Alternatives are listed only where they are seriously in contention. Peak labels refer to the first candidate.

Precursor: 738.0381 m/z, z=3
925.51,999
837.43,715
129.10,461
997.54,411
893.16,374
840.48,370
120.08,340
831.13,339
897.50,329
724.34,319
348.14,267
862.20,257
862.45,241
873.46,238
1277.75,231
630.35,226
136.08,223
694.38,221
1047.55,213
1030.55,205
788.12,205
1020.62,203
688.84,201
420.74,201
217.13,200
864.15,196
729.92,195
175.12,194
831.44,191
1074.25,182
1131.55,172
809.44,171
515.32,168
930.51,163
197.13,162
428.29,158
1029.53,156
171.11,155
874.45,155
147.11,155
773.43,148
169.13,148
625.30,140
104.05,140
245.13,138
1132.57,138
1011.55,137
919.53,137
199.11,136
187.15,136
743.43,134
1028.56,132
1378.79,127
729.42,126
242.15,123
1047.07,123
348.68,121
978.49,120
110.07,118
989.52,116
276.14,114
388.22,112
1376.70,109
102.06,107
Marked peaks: 104.05 = imm M, 120.08 = imm F, 129.10 = y1-18, 136.08 = imm Y, 147.11 = y1, 348.14 = internal PFC, 420.74 = y8(2+), 428.29 = y4, 515.32 = y5, 630.35 = y6, 724.34 = b6, 743.43 = y7, 773.43 = b7-64, 809.44 = a7, 837.43 = b7, 840.48 = y8, 897.50 = y9, 1028.56 = y10, 1131.55 = y11
Suggested sequence: GRTM(+15.99)YVIPFCMGPLDSPLAK 99%
PTMs: oxidation on M4
Molecular formula: C99H158N24O27S3
Calculated mass: 2211.0890 Da
Cleavages seen: 11 of 19
Species: Akkermansia muciniphila
Neutral mass: 2211.092 Da
Order taken from the database: G1-V6, P8-F9, P17-A19

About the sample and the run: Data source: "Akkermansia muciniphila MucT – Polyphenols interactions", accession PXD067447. The sample was obtained from Akkermansia muciniphila ATCC BAA-835. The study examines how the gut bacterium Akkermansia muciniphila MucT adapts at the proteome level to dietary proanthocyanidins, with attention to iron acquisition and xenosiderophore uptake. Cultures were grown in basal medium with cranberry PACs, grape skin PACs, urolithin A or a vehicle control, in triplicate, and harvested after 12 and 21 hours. Sample details: strain: MucT (ATCC BAA-835); material: cells; medium: basal medium; treatment: vehicle control; time: 12 h. Digest: trypsin. Recorded with HCD fragmentation (instrument: Orbitrap Exploris 480).